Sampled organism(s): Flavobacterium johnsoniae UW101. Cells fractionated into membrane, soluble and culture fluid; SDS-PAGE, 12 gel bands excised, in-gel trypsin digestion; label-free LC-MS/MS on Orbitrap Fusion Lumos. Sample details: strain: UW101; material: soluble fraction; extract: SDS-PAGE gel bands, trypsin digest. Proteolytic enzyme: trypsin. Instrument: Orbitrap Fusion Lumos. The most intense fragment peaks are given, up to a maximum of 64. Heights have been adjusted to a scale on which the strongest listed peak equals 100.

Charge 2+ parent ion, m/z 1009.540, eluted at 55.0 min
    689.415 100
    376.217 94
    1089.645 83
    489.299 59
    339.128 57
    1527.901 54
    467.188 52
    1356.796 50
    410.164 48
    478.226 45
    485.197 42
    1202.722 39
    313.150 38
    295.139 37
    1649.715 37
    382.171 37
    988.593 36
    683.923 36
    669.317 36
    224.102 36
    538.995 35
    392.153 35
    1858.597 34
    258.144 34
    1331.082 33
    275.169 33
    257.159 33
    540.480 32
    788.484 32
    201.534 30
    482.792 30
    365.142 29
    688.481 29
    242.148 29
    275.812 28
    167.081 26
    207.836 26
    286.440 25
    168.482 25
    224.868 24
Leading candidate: DGPSAGIAM(ox)LTSLVSLLTQK [99%]
Monoisotopic mass: 2017.0765 Da
Neutral mass: 2017.065 Da
Order not shown by the fragments: D1-G6, I7-A8, S12-L13, S15-L16, Q19-K20
Assigned peaks:
275.17: y2
376.22: y3
489.30: y4
689.42: y6
788.48: y7
988.59: y9
1089.65: y10
1202.72: y11
485.20: b6
669.32: b8
257.16: y2-H2O
258.14: y2-NH3
1356.80: y13-CH4SO
339.13: b4-H2O
410.16: b5-H2O
467.19: b6-H2O
242.15: internal AGI
313.15: internal GPSA